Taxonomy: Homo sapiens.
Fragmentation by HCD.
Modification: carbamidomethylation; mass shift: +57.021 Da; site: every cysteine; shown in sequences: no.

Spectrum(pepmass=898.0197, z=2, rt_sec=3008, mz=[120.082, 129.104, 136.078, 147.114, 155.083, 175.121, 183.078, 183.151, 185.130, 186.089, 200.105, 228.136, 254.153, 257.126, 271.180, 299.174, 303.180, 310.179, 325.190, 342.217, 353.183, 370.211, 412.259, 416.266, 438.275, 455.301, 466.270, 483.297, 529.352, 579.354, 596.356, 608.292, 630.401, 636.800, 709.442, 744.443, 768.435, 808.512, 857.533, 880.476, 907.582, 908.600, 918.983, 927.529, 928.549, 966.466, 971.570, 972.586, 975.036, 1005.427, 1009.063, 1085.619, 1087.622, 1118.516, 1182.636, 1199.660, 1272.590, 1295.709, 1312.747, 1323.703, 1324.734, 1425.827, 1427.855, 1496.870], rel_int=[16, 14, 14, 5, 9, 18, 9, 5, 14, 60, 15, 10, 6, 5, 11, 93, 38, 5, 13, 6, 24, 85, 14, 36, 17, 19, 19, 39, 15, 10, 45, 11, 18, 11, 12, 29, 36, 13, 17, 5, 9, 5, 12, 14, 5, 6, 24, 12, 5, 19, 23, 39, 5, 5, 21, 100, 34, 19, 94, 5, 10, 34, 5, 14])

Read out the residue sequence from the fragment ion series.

Precursor: m/z 898.0197; charge: 2+; neutral mass: 1794.025 Da.

Reading the y ions from the C-terminus, with water plus a proton (19.018) as the start:
y1 175.121: +156.103 = R
y2 303.180: +128.059 = Q
y3 416.266: +113.086 = L/I
y4 529.352: +113.086 = L/I
y5 630.401: +101.049 = T
y6 744.443: +114.042 = N
y7 857.533: +113.090 = L/I
y8 971.570: +114.037 = N
y9 1085.619: +114.049 = N
y10 1199.660: +114.041 = N
y11 1312.747: +113.087 = L/I
y12 1425.827: +113.080 = L/I
y13 1496.870: +71.043 = A
Final y -> MH+: 298.16 = a gap that this step does not resolve

From a start of one proton (1.007), the b ions read from the N-terminal end:
b2 186.089: +185.082 = a gap that may be A + N, or G + Q (this step gives no order)
b3 299.174: +113.085 = L/I
b4 370.211: +71.037 = A
b5 483.297: +113.086 = L/I

Reading, N- to C-terminus: [gap 185.082]LALLNNNLNTLLQR (unresolved stretches are given as masses). L is written for L/I.

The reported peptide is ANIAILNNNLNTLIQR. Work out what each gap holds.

AN weighs 185.080, for the gap of 185.082.
Its calculated mass is 1794.011 Da, and the precursor gives 1794.025.

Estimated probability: 99%
Peak labels: y1 (175.121), y2 (303.180), y3 (416.266), y4 (529.352), y5 (630.401), y6 (744.443), y7 (857.533), y8 (971.570), y9 (1085.619), y10 (1199.660), y11 (1312.747), y12 (1425.827), y13 (1496.870), b2 (186.089), b3 (299.174), b4 (370.211), b5 (483.297), y10-NH3 (1182.636), y11-NH3 (1295.709), b4-NH3 (353.183), b5-NH3 (466.270), b6-NH3 (579.354), a3 (271.180), a4 (342.217), a5 (455.301), IA internal (185.130), NI internal (228.136), NIAI internal (412.259)